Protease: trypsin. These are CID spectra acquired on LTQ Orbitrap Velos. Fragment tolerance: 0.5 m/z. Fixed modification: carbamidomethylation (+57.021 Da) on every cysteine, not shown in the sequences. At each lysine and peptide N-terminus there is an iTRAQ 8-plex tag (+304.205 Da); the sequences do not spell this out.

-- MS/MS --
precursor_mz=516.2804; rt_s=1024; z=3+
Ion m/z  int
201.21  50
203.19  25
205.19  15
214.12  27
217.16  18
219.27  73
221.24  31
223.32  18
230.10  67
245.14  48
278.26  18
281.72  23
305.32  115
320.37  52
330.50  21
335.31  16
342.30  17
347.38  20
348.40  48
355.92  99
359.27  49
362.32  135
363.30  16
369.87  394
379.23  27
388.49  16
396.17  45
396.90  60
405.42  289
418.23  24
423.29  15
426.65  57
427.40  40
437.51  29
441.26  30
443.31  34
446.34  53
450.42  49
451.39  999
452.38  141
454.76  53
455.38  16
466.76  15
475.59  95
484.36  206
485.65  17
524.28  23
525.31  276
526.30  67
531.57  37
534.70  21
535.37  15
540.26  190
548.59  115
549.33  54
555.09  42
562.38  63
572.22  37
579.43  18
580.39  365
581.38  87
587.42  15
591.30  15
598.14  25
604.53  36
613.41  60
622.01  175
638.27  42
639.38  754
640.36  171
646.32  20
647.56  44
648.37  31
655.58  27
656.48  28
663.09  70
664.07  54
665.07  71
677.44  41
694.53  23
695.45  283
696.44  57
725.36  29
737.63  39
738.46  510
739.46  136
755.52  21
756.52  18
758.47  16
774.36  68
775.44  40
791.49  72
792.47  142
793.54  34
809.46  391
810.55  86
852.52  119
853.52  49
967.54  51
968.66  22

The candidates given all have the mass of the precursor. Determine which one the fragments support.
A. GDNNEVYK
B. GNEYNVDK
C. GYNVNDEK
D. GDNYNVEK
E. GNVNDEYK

C

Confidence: firm
Annotation: 451.39 = y1, 639.38 = b3, 738.46 = b4, 369.87 = b4 2+, 809.46 = y4, 580.39 = y2, 405.42 = y4 2+, 695.45 = y3, 525.31 = b2, 484.36 = b6 2+, 640.36 = b3 isotope, 792.47 = y4-NH3, 452.38 = y1 isotope, 739.46 = b4 isotope, 362.32 = b1, 852.52 = b5, 581.38 = y2 isotope, 810.55 = y4 isotope, 526.30 = b2 isotope, 562.38 = y2-H2O, 696.44 = y3 isotope, 454.76 = y5 2+, 967.54 = b6, 853.52 = b5 isotope, 677.44 = y3-H2O, 793.54 = y4-NH3 isotope, 968.66 = b6 isotope, 363.30 = b1 isotope